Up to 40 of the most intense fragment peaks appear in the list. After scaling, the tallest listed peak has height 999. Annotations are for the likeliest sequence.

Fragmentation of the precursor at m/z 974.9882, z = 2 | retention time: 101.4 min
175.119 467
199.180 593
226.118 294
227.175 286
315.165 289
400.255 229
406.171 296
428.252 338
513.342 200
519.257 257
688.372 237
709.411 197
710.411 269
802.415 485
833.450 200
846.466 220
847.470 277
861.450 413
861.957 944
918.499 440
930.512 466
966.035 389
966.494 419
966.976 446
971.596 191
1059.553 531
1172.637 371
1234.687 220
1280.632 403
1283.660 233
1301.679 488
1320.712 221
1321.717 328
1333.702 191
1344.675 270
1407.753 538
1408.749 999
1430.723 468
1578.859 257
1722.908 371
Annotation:
175.12,y1
688.37,y6
802.42,y7
930.51,y8
1059.55,y9
1172.64,y10
1301.68,y11
1430.72,y12
406.17,b4
519.26,b5
1283.66,y11-H2O
Matches:
  SGFNLEELEKNNAQSIR (very high)
Elemental formula: C82H133N25O30 | Intensity explained: 29% | Bond coverage: 9 of 16 | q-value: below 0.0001 | Source protein: Guanine nucleotide-binding protein-like 3 (GNL3, Q9BVP2) | Location: 425-441 | Neutral mass: 1947.962 Da | Order taken from the database: S1-N4, N12-I16

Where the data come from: Species listed for the study: Homo sapiens and Mus musculus. Protein digestion was performed with trypsin. Measured on Q Exactive.